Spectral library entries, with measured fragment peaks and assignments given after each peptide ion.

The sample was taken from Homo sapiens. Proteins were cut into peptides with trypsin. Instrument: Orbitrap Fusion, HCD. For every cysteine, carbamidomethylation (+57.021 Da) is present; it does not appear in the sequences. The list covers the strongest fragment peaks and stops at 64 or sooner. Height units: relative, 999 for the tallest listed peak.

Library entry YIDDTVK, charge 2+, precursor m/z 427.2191
120.081 175
129.102 236 y1-H2O
130.087 88 y1-NH3
136.076 999 Y immonium
147.044 30
147.113 136 y1
158.091 22
159.112 34
169.134 42
173.128 51 int. TV-CO
175.119 117
181.060 50
184.996 37
185.166 38
186.123 19
187.144 49
195.076 38
197.128 30
199.071 23
199.181 20
201.124 26 int. TV
212.103 30
215.959 28
216.097 46
217.079 17
226.119 18
228.170 19 y2-H2O
231.061 40 int. DD
246.181 79 y2
249.160 297 a2
259.140 31
270.110 20
276.167 21
278.511 23
288.205 22
304.113 41
308.540 18
314.098 147 int. DDT-H2O
332.109 148 int. DDT
347.232 80 y3
385.170 37
413.167 50
416.755 24
431.178 24 int. DDTV
442.276 25
443.279 32
445.195 59 int. IDDT
459.255 21
462.255 69 y4
472.290 23
476.283 126
516.246 23
524.265 24
539.329 33
540.333 59
544.266 40
560.257 23 y5-NH3
577.285 329 y5
639.346 279
667.353 26
690.367 166 y6
749.381 27
750.379 47
822.098 20
How sure: high

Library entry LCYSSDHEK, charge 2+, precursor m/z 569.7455
129.102 380 y1-H2O
130.086 90 y1-NH3
131.118 352
133.043 86 C(cam) immonium
136.076 180 Y immonium
143.081 106
147.112 185 y1
157.133 95
159.112 179
173.429 106
175.119 171
191.085 91
230.149 86
240.099 63
246.127 122 a2
248.160 273
257.095 133
258.145 72 y2-H2O
266.160 199
274.123 271 b2
276.153 67 y2
296.107 138
306.155 159
324.166 284
413.213 183 y3
431.763 64
452.262 89
458.298 349
476.285 551
513.203 111 y8++
528.237 76 y4
541.321 431
549.266 156
551.328 109
556.201 120
560.255 122
562.222 72
587.343 81
590.227 144
615.273 162 y5
680.370 174
684.294 75 y6-H2O
686.411 293
702.306 593 y6
705.339 104
709.287 74
719.260 186
766.316 67
814.502 373
823.337 125
824.351 80
847.355 150 y7-H2O
863.326 66 b7
865.369 999 y7
871.492 92
872.488 232
880.361 80
890.524 68
896.387 65
920.433 216
938.388 65
951.562 127
952.552 63
1025.400 290 y8
How sure: high

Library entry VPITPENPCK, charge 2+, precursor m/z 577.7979
126.091 107
129.103 586 y1-H2O
130.086 152 y1-NH3
136.076 363
141.102 132
147.113 235 y1
169.096 115
169.133 181 a2
175.119 124
182.081 122
183.149 385
197.128 200 b2
200.139 109
211.144 260
215.140 99
226.118 256
230.113 102
240.135 100
297.156 226
312.192 193 int. PIT
325.186 165
341.703 117
368.228 265
391.198 141
396.226 386
397.224 174
404.195 362 y3
411.259 117 b4
506.261 215
518.242 190 y4
519.260 169 y9-H2O++
528.265 246 y9++
532.287 117
547.285 369
569.267 152
569.783 93
608.251 109
616.317 106
657.847 162
660.361 143
675.289 91
692.862 97
720.339 99
729.372 98
744.335 999 y6
746.389 95
775.401 270
781.378 123
799.397 184
801.354 91
845.380 893 y7
855.388 255
856.412 114
861.361 114
874.452 110
898.469 336
909.440 111
925.447 103
958.470 284 y8
984.458 176
1008.497 115 b9
1009.502 143 b9 13C
1026.523 162
1055.527 146 y9
How sure: high

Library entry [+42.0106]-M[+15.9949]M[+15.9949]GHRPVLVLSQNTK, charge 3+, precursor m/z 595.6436
120.080 92
129.102 235 y1-H2O
130.086 95 y1-NH3
147.113 194 y1
175.118 111
185.091 100
185.165 90
190.053 465 b1
198.088 84
204.135 197
216.098 258
219.149 110
248.160 161 y2
251.122 113
279.115 165
297.154 138
300.129 94
312.139 94
315.166 309
317.218 291
337.090 79 b2
345.178 80 y3-NH3
362.203 192 y3
396.210 100
396.705 83
407.192 356
410.203 118
414.233 84
428.197 98
434.743 74
442.203 205 b7++
448.260 87
466.742 236
498.743 265 b8++
511.297 82
516.274 161
524.328 89
534.310 190
535.299 114
548.274 214 b9++
552.326 999
552.977 164
553.313 280
559.280 85 y5-H2O
574.312 237 p-CH4SO+++
574.645 513
577.295 690 y5
620.362 142
627.883 124 y11++
628.383 126 y11++ 13C
663.294 82
690.378 589 y6
696.407 89 y12++
696.914 107 y12++ 13C
724.923 308 y13++
766.437 387 y14-CH4SO++
777.348 96
789.448 316 y7
790.441 228
798.445 275 y14++
890.433 96
902.533 172 y8
932.492 82
1099.652 78
How sure: high

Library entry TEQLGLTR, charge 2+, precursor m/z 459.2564
129.066 70
129.102 358
130.086 100
136.075 94
140.070 134
147.113 126
157.134 641
168.065 77
175.119 328 y1
183.148 173
185.092 198
185.128 125
185.165 64
197.128 109 int. LT-H2O
201.123 503
203.103 568 a2
211.144 135
214.155 58
215.139 126 int. LT
229.118 60
231.097 185 b2
234.145 132
240.095 63
255.145 63
259.141 91 y2-NH3
276.167 181 y2
290.078 68
313.189 59
331.199 689
335.207 261 y6-H2O++
343.162 69
349.187 110
359.157 130 b3
389.252 95 y3
411.257 73
446.272 996 y4
468.295 131
475.307 164
477.284 113
480.802 66
487.812 70
488.298 86
489.304 424
513.358 101
521.258 98
522.258 160
538.296 66
542.330 70 y5-NH3
559.356 732 y5
565.345 144
604.310 109
614.350 84
634.354 61
635.342 150
669.402 100 y6-H2O
670.395 357 y6-NH3
671.385 114
687.415 999 y6
690.390 95
709.476 74
715.349 113
732.396 130
733.356 392
816.460 131 y7
How sure: high

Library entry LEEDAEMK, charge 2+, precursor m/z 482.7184
120.080 226
125.466 68
127.087 67
128.634 58
129.092 83
129.102 999 y1-H2O
130.085 222 y1-NH3
136.075 193
147.112 344 y1
147.871 81
148.049 161
148.058 343
155.080 90
157.666 65
166.086 137
170.847 73
171.075 80
173.129 106
173.451 180
175.118 210
178.711 75
185.093 73
186.123 161
187.144 129
197.128 82
201.086 127
201.123 83
211.705 87
215.139 766 a2
226.157 76
243.134 237 b2
250.984 84
271.880 91
278.154 360 y2
345.222 145
356.109 155
389.186 128 y3-H2O
407.193 115 y3
427.146 166
445.155 185 int. EEDA
456.253 181
478.231 276 y4
556.190 106
593.260 128 y5
652.378 679
704.295 195 y6-H2O
722.299 618 y6
758.407 102
763.421 139
777.405 112
833.334 210 y7-H2O
851.345 516 y7
How sure: high